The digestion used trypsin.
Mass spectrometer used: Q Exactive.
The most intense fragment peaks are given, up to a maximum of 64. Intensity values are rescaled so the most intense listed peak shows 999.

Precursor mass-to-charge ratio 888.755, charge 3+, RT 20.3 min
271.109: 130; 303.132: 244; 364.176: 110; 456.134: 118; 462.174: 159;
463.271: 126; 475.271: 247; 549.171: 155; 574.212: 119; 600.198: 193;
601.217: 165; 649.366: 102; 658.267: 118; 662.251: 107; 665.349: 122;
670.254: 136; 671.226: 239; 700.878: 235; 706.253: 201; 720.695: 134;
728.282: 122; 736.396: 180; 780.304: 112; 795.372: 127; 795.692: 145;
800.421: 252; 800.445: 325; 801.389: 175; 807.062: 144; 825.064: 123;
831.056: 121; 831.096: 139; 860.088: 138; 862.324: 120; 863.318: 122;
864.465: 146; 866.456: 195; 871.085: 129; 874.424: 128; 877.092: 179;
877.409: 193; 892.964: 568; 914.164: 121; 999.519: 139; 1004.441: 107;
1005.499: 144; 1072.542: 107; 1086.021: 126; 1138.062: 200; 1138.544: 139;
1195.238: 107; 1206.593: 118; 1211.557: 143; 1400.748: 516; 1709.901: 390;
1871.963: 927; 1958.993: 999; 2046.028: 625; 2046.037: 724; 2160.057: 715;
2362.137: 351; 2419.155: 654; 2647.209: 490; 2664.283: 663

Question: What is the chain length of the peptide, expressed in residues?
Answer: Residue count: 27.

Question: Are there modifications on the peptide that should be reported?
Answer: No, nothing to report.

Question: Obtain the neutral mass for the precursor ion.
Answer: It is 2663.243 Da, since (m/z − 1.00728) × 3 gives that value.

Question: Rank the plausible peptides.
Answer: SSAGSDNSSSGQQAAGLESERLAPTTR, 99%

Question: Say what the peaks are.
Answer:
1958.993  y19
1871.963  y18
2160.057  y21
2419.155  y24
2046.028  y20
892.964  y17++
1400.748  y13
1709.901  y16-H2O
2362.137  y23
800.421  y15++
303.132  b4
700.878  y13++
706.253  b8
1138.062  y22++
736.396  y14++
601.217  b7-H2O
864.465  y16++
463.271  y8-H2O++
665.349  y12++
863.318  b10-NH3
862.324  b10-H2O